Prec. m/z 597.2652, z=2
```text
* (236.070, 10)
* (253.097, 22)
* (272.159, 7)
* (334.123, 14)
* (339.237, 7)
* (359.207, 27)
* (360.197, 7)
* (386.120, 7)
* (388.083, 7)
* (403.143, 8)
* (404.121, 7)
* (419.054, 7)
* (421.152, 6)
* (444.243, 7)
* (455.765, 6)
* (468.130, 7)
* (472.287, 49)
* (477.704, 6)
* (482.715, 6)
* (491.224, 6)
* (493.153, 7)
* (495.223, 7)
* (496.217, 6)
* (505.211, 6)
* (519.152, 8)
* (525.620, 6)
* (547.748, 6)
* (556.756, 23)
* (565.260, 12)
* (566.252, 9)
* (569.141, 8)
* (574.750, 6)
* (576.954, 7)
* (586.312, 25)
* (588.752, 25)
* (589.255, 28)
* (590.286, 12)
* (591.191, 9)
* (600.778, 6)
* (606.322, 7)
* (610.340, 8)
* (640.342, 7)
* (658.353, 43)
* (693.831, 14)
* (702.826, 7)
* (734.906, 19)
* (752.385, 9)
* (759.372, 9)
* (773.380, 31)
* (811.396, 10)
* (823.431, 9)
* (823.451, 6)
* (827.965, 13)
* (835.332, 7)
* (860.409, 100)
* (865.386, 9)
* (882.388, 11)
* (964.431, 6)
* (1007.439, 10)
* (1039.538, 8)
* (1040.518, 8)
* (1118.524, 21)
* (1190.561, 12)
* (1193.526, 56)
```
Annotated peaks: y3+ +PSR = 359.207, y4+ +L = 472.287, y6+ +AD = 658.353, y7+ +D = 773.380, y8+ +S = 860.409, y9+ +M[Oxidation] = 1007.439, b2+ +WM[Oxidation] = 334.123, b3+ +S = 421.152, b7+ = 835.332, y6-H2O+ = 640.342, y9-H2O++ = 495.223, b3-H2O+ = 403.143, prec-NH3++ = 588.752, prec+ = 1193.526, prec-NH3++ isotope = 589.255
Best candidate: WM[Oxidation]SDADLPSR (confidence 0.99)
PTMs: oxidation on M2; Formula: C50H76N14O18S; Calculated mass: 1192.5183 Da; Backbone bonds with an ion: 6 of 9; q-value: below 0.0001; Protein's organism: Caulobacter vibrioides; Observed mass: 1192.516 Da; Order not fixed by the main ion series: A5-D6, P8-R10

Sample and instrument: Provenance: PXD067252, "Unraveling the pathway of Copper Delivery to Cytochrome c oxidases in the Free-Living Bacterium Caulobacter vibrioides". Sample species: Caulobacter vibrioides NA1000. Experimental condition: strain: NA1000; material: whole cells. Proteins were digested with trypsin. Measured on timsTOF Pro.